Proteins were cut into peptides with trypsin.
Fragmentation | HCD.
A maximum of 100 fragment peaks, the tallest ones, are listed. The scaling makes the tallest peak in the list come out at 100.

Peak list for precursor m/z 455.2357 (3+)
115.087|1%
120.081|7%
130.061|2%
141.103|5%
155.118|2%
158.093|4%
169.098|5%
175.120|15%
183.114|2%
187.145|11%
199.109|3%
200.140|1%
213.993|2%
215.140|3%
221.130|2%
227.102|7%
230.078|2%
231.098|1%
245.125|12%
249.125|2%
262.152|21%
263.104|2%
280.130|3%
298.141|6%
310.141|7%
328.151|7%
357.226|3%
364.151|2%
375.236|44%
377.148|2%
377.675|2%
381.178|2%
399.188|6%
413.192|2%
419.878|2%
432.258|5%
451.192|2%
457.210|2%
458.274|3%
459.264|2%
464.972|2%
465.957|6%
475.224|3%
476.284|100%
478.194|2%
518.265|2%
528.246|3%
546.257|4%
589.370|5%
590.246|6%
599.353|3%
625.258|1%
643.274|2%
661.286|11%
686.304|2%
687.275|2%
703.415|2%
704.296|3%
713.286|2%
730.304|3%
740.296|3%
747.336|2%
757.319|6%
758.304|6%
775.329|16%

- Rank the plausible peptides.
  APETFDNITISR
Posterior probability: 99%
Alternatives: -

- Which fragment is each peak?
  120.081 imm. F, 141.103 a2+, 158.093 y1-NH3+, 169.098 b2+, 175.120 y1+, 187.145 int(IT-CO), 199.109 int(PE-CO), 215.140 int(IT), 221.130 int(TF-CO), 227.102 int(PE), 230.078 int(DN), 231.098 int(ET), 245.125 y2-NH3+, 249.125 int(TF), 262.152 y2+, 263.104 int(FD), 280.130 b3-H2O+, 298.141 b3+, 310.141 int(PET-H2O), 328.151 int(PET), 357.226 y3-H2O+, 364.151 int(TFD), 375.236 y3+, 377.148 int(FDN), 381.178 b4-H2O+, 399.188 b4+, 458.274 y4-H2O+, 475.224 int(PETF), 476.284 y4+, 478.194 int(TFDN), 518.265 a5+, 528.246 b5-H2O+, 546.257 b5+, 589.370 y5+, 590.246 int(PETFD), 643.274 b6-H2O+, 661.286 b6+, 703.415 y6+, 704.296 int(PETFDN), 747.336 a7+, 757.319 b7-H2O+, 758.304 b7-NH3+, 775.329 b7+

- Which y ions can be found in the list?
  y1, y2, y3, y4, y5 and y6.

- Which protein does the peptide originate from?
  Sodium-dependent phosphate transport protein 2B (SLC34A2, O95436), residues 661 to 672.